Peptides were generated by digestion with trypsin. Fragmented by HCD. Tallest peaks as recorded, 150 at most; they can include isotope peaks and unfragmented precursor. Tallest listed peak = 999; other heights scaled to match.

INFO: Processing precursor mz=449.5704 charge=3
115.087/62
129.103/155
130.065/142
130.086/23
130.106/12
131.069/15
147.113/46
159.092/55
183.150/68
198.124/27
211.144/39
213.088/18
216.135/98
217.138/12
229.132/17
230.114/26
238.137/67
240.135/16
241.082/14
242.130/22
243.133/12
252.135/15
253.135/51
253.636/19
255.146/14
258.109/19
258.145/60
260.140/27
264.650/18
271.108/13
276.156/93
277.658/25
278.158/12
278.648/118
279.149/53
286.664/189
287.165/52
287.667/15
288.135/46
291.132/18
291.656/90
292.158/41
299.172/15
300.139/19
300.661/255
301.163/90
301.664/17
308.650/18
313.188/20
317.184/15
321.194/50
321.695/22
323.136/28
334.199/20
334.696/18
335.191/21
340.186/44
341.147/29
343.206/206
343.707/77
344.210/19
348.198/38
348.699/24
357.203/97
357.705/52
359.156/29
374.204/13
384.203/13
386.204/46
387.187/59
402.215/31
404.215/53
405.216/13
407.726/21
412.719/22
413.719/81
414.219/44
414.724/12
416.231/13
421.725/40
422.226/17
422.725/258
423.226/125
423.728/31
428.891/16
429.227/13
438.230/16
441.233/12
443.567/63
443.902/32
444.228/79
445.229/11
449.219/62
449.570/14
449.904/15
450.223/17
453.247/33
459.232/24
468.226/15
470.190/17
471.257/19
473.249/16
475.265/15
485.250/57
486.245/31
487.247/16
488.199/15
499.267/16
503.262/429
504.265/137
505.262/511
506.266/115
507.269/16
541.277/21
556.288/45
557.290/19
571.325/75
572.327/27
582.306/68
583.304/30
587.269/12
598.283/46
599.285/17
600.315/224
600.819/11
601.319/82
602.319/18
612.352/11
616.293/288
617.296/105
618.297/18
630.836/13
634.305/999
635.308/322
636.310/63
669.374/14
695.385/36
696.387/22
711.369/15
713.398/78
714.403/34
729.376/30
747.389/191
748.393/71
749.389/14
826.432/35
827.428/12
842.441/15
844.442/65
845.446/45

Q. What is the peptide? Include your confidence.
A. SKWTPLETQEK
ID confidence: 0.99

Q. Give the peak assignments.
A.
* 634.305 = y5
* 505.262 = y4
* 503.262 = b4
* 635.308 = y5 M+1
* 616.293 = y5-H2O
* 422.725 = y7 2+
* 300.661 = b5 2+
* 600.315 = b5
* 747.389 = y6
* 129.103 = y1-H2O
* 504.265 = b4 M+1
* 423.226 = y7 2+ M+1
* 506.266 = y4 M+1
* 617.296 = y5-H2O M+1
* 216.135 = b2
* 357.203 = b6 2+
* 276.156 = y2
* 301.163 = b5 2+ M+1
* 291.656 = b5-H2O 2+
* 601.319 = b5 M+1
* 413.719 = y7-H2O 2+
* 713.398 = b6
* 748.393 = y6 M+1
* 183.150 = PL-CO internal
* 582.306 = b5-H2O
* 844.442 = y7
* 443.567 = prec-H2O 3+
* 636.310 = y5 M+2
* 258.145 = y2-H2O
* 387.187 = y3-NH3
* 485.250 = b4-H2O
* 159.092 = imm(W)
* 404.215 = y3
* 357.705 = b6 2+ M+1
* 253.135 = y4 2+
* 386.204 = y3-H2O
* 147.113 = y1
* 288.135 = WT internal
* 845.446 = y7 M+1
* 414.219 = y7-H2O 2+ M+1
* 340.186 = PLE internal
* 292.158 = b5-H2O 2+ M+1
* 421.725 = b7 2+
* 211.144 = PL internal
* 348.198 = b6-H2O 2+
* 695.385 = b6-H2O
* 826.432 = y7-H2O
* 714.403 = b6 M+1
* 443.902 = prec-H2O 3+ M+1
* 402.215 = b3
* 423.728 = y7 2+ M+2
* 729.376 = y6-H2O
* 583.304 = b5-H2O M+1
* 341.147 = ETQ-H2O internal
* 359.156 = ETQ internal
* 198.124 = b2-H2O
* 260.140 = WT-CO internal
* 230.114 = TQ internal
* 348.699 = b6-H2O 2+ M+1
* 130.086 = y1-NH3
* 412.719 = b7-H2O 2+
* 696.387 = b6-H2O M+1
* 258.109 = QE internal
* 253.636 = y4 2+ M+1
* 308.650 = y5-H2O 2+
* 618.297 = y5-H2O M+2
* 602.319 = b5 M+2
* 422.226 = b7 2+ M+1
* 301.664 = b5 2+ M+2
* 507.269 = y4 M+2
* 473.249 = y8 2+
* 475.265 = a4
* 252.135 = b4 2+
* 842.441 = b7
* 449.904 = prec 3+ M+1
* 488.199 = ETQE internal
* 449.570 = prec 3+
* 416.231 = KWT internal
* 384.203 = b3-H2O
* 405.216 = y3 M+1
* 130.106 = y1-H2O M+1
* 441.233 = TPLE internal
* 217.138 = b2 M+1
* 827.428 = y7-H2O M+1
* 414.724 = y7-H2O 2+ M+2
* 243.133 = LE internal

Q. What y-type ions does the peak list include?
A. y1, y2, y3, y4, y5, y6, y7 and y8.

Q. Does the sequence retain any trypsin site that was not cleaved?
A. After K2; 1 in total.

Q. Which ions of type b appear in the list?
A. b2, b3, b4, b5, b6 and b7.